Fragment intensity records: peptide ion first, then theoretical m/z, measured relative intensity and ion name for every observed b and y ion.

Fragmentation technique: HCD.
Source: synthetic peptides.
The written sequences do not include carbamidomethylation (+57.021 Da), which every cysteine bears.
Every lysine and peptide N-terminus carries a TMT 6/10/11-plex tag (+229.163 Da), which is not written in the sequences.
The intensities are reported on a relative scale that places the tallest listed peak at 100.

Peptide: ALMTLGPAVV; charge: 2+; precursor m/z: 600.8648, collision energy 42
118.086/1 [y_1]
217.155/7 [y_2]
301.207/16 [b_1]
385.245/1 [y_4]
414.291/25 [b_2]
545.332/36 [b_3]
646.380/68 [b_4]
759.464/22 [b_5]
816.485/100 [b_6]
913.538/2 [b_7]
984.575/5 [b_8]

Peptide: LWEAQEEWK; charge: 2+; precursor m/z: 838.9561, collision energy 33
343.254/100 [b_1]
376.276/50 [y_1]
529.334/40 [b_2]
562.355/60 [y_2]
658.376/60 [b_3]
691.398/30 [y_3]
729.413/30 [b_4]
820.440/30 [y_4]
857.472/20 [b_5]
948.499/20 [y_5]
986.514/30 [b_6]
1019.536/40 [y_6]
1115.557/30 [b_7]
1148.578/20 [y_7]
1334.658/30 [y_8]

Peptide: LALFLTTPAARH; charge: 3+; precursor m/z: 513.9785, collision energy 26
156.077/5 [y_1]
276.156/86 [y_5(2+)]
326.680/21 [y_6(2+)]
343.254/1 [b_1]
377.204/6 [y_7(2+)]
383.215/4 [y_3]
414.291/1 [b_2]
433.746/3 [y_8(2+)]
454.252/7 [y_4]
527.375/20 [b_3]
551.305/100 [y_5]
652.353/15 [y_6]
674.444/35 [b_4]
692.929/2 [b_11(2+)]
753.400/13 [y_7]
787.528/16 [b_5]
866.484/1 [y_8]
888.576/5 [b_6]
989.623/3 [b_7]

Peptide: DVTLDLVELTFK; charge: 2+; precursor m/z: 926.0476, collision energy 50
345.197/100 [b_1]
376.276/13 [y_1]
444.266/24 [b_2]
523.344/5 [y_2]
545.313/19 [b_3]
624.392/3 [y_3]
658.397/5 [b_4]
737.476/1 [y_4]
773.424/37 [b_5]
886.508/5 [b_6]
985.577/1 [b_7]

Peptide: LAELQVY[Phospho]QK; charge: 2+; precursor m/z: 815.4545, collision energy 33
343.254/84 [b_1]
376.276/56 [y_1]
414.291/60 [b_2]
504.334/26 [y_2]
543.334/100 [b_3]
656.418/57 [b_4]
747.364/49 [y_3]
784.477/62 [b_5]
846.432/38 [y_4]
883.545/36 [b_6]
1087.575/31 [y_6]
1126.575/10 [b_7]
1216.618/12 [y_7]
1254.633/9 [b_8]
1287.655/26 [y_8]

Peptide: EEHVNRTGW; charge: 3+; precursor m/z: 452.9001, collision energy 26
205.097/4 [y_1]
313.161/62 [b_3(2+)]
359.213/12 [b_1]
362.695/8 [b_4(2+)]
366.693/4 [y_6(2+)]
435.222/8 [y_7(2+)]
488.255/54 [b_2]
497.767/4 [b_6(2+)]
499.744/8 [y_8(2+)]
519.267/8 [y_4]
576.802/17 [b_8(2+)]
625.314/58 [b_3]
633.310/100 [y_5]
732.379/62 [y_6]

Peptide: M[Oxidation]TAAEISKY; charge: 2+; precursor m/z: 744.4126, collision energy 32
370.231/4 [y_4(2+)]
377.206/27 [b_1]
478.253/12 [b_2]
539.339/26 [y_2]
549.290/14 [b_3]
620.328/8 [b_4]
626.371/75 [y_3]
653.876/23 [b_8(2+)]
739.455/61 [y_4]
749.370/27 [b_5]
862.454/13 [b_6]
868.498/40 [y_5]
939.535/44 [y_6]
1010.572/100 [y_7]
1111.620/59 [y_8]

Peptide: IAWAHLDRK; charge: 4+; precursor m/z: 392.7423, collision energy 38
266.692/29 [y_2(2+)]
299.854/20 [y_5(3+)]
323.533/1 [y_6(3+)]
324.206/9 [y_3(2+)]
343.254/68 [b_1]
376.276/15 [y_1]
380.748/54 [y_4(2+)]
404.737/2 [b_5(2+)]
414.291/100 [b_2]
449.277/51 [y_5(2+)]
484.796/39 [y_6(2+)]
532.377/2 [y_2]
577.835/5 [y_7(2+)]
600.371/21 [b_3]
613.354/6 [y_8(2+)]
671.408/11 [b_4]

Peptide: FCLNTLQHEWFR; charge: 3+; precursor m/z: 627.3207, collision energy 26
175.119/14 [y_1]
322.187/9 [y_2]
377.239/3 [b_1]
387.688/47 [y_5(2+)]
451.717/11 [y_6(2+)]
508.267/44 [y_3]
537.269/17 [b_2]
558.783/16 [y_8(2+)]
615.804/4 [y_9(2+)]
622.326/54 [b_8(2+)]
637.309/49 [y_4]
650.353/21 [b_3]
686.848/40 [b_9(2+)]
752.362/3 [y_11(2+)]
764.396/34 [b_4]
774.368/100 [y_5]
779.887/15 [b_10(2+)]
853.422/15 [b_11(2+)]
865.444/66 [b_5]
902.427/93 [y_6]
978.528/30 [b_6]
1015.511/17 [y_7]
1106.587/30 [b_7]
1116.558/6 [y_8]
1230.601/4 [y_9]

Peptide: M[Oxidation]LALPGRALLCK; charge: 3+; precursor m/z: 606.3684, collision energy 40
268.657/3 [y_2(2+)]
325.199/4 [y_3(2+)]
376.276/60 [y_1]
377.206/17 [b_1]
490.290/11 [b_2]
492.797/4 [b_7(2+)]
495.310/7 [y_6(2+)]
536.306/100 [y_2]
561.327/23 [b_3]
572.347/47 [y_8(2+)]
628.889/17 [y_9(2+)]
649.390/75 [y_3]
664.408/56 [y_10(2+)]
674.411/25 [b_4]
720.950/48 [y_11(2+)]
762.474/64 [y_4]
833.512/47 [y_5]
1143.687/24 [y_8]
1441.822/34 [b_11]

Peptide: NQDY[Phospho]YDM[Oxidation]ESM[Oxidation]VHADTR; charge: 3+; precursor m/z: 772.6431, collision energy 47
175.119/18 [y_1]
276.167/100 [y_2]
300.148/5 [y_5(2+)]
344.213/15 [b_1]
391.194/6 [y_3]
462.231/11 [y_4]
472.272/7 [b_2]
587.299/53 [b_3]
599.290/14 [y_5]
698.358/3 [y_6]
830.328/17 [b_4]
993.392/2 [b_5]
1108.419/7 [b_6]